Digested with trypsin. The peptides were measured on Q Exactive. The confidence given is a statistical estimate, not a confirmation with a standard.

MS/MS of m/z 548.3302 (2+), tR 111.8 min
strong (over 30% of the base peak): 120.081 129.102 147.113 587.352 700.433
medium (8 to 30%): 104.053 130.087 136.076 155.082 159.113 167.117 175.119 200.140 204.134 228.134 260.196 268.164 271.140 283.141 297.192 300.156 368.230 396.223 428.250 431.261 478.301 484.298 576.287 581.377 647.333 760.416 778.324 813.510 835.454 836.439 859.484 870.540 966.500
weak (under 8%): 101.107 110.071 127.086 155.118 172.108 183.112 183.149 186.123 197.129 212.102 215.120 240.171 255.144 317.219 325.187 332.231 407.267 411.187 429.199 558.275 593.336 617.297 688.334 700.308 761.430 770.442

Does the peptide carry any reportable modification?
None to report.

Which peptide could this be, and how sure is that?
AGPGILGVNLGK (confident)

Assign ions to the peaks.
101.107 imm. K; 129.102 y1-H2O; 130.087 y1-NH3; 147.113 y1; 186.123 y2-H2O; 204.134 y2; 212.102 internal-GPG; 255.144 a4; 268.164 internal-PGI; 271.140 internal-GVN; 283.141 b4; 317.219 y3; 325.187 internal-GPGI; 368.230 a5; 396.223 b5; 407.267 y8++; 431.261 y4; 484.298 y10++; 587.352 y6; 700.433 y7; 761.430 b9-H2O; 813.510 y8; 870.540 y9
Probably co-isolated: KMELDAFLK (2+, m/z 547.80): 260.196 y2; 478.301 y4; 617.297 b5; 688.334 b6; 835.454 y7; 966.500 y8